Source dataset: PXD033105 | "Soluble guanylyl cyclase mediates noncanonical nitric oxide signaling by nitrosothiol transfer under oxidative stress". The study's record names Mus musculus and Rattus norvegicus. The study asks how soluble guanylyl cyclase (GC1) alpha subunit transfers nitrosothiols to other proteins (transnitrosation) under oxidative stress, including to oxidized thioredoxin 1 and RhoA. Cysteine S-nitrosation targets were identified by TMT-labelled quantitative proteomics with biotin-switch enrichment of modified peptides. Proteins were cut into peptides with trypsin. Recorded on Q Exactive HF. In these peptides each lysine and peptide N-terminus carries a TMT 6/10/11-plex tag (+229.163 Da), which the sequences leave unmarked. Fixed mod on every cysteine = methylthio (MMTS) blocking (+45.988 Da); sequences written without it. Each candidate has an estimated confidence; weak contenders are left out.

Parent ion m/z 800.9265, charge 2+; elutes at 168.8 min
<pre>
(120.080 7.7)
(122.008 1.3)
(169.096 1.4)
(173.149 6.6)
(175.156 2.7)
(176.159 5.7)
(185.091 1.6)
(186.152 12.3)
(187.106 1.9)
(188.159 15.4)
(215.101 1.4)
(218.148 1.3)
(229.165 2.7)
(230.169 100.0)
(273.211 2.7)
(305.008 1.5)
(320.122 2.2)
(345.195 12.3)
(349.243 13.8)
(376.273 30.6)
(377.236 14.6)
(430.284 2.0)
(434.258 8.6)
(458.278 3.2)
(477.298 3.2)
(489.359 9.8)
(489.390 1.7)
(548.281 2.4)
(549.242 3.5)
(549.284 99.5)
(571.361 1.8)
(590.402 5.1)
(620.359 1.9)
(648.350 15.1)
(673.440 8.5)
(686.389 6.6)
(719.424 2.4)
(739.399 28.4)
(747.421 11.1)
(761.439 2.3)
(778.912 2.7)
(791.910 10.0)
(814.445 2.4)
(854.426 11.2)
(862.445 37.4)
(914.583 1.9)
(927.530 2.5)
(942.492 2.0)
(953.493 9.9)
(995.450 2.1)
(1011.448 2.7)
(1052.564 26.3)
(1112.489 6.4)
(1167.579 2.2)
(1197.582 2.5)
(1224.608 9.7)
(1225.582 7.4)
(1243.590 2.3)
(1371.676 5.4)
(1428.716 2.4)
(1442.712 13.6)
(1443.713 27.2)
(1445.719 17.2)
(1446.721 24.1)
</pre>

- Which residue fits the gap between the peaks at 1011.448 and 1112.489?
  gap=101.041; residue=threonine (T); residue mass=101.048

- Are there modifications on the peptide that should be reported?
  No, there is none to report.

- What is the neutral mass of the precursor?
  A neutral mass of 1599.838 Da follows from (m/z − 1.00728) × 2.

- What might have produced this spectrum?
  * FGDVVDCTLK (prob. 99%)

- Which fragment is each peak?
    230.169 cleaved tag
  549.284 b(3)
  862.445 b(6)
  376.273 y(1)
  739.399 y(4)
  1052.564 y(7)
  648.350 b(4)
  377.236 b(1)
  349.243 a(1)
  854.426 y(5)
  747.421 b(5)
  791.910 precursor-18^2
  953.493 y(6)
  489.359 y(2)
  1224.608 y(9)
  434.258 b(2)
  120.080 F immonium
  1225.582 b(9)
  1112.489 b(8)
  590.402 y(3)
  1011.448 b(7)
  1197.582 a(9)
  719.424 a(5)
  1167.579 y(8)
  187.106 int DV-28
  620.359 a(4)
  215.101 int DV

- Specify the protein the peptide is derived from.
  Heterogeneous nuclear ribonucleoprotein D0 (Hnrnpd, Q9JJ54, Rattus norvegicus), residues 118 to 127 (not unique: other genes encoding it, 1).

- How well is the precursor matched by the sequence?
  Calc. m/z 800.9276, error -1.4 ppm.

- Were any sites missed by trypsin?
  It has none.

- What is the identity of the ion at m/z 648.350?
  m/z 648.350 is assigned as b(4), that is, the first 4 residues (FGDV), charge 1+.